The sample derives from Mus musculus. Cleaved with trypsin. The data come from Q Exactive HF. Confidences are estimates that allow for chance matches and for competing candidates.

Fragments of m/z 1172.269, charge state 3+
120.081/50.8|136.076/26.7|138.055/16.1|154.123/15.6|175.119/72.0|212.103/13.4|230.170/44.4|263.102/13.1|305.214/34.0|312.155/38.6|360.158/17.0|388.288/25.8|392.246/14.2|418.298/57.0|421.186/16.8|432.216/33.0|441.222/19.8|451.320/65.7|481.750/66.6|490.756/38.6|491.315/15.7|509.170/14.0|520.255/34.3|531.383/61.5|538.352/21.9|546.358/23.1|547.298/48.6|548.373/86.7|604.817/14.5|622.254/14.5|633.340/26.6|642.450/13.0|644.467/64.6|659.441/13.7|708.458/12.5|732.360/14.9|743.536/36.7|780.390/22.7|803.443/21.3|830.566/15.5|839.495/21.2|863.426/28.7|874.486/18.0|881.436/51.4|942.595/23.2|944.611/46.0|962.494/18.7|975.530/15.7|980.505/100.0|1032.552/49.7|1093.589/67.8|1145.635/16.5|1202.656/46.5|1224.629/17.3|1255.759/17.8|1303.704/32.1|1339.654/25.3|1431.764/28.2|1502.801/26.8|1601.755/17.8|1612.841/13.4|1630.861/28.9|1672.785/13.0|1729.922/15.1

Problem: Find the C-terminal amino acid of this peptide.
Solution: Arginine, i.e. R.

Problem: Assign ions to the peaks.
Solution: 175.119 [y1+]; 421.186 [y3+]; 520.255 [y4+]; 633.340 [y5+]; 803.443 [y7+]; 874.486 [y8+]; 975.530 [y9+]; 1032.552 [y10+]; 1145.635 [y11+]; 1202.656 [y12+]; 1303.704 [y13+]; 1431.764 [y14+]; 1502.801 [y15+]; 1630.861 [y16+]; 1729.922 [y17+]; 392.246 [b1+]; 491.315 [b2+]; 780.390 [b4+]; 881.436 [b5+]; 980.505 [b6+]; 1093.589 [b7+]; 1224.629 [b8+]; 1339.654 [b9+]; 1601.755 [b11+]; 1672.785 [b12+]; 1612.841 [y16-H2O+]; 863.426 [b5-H2O+]; 962.494 [b6-H2O+]; 263.102 [int DF]; 360.158 [int LMD]; 509.170 [int MDFD]; 120.081 [immonium F]; 305.214 [intact tag]

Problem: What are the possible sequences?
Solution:
  [TMTpro]-SVC[Carbamidomethyl]ETVLMDFDALVQAQTGLGTAAVIVMDR (99%)

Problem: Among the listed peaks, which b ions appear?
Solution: b1, b2, b4, b5, b6, b7, b8, b9, b11 and b12.

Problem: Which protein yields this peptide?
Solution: NADH dehydrogenase [ubiquinone] flavoprotein 1, mitochondrial (Ndufv1, Q91YT0), residues 330 to 359.

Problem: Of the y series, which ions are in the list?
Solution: y1, y3, y4, y5, y7, y8, y9, y10, y11, y12, y13, y14, y15, y16 and y17.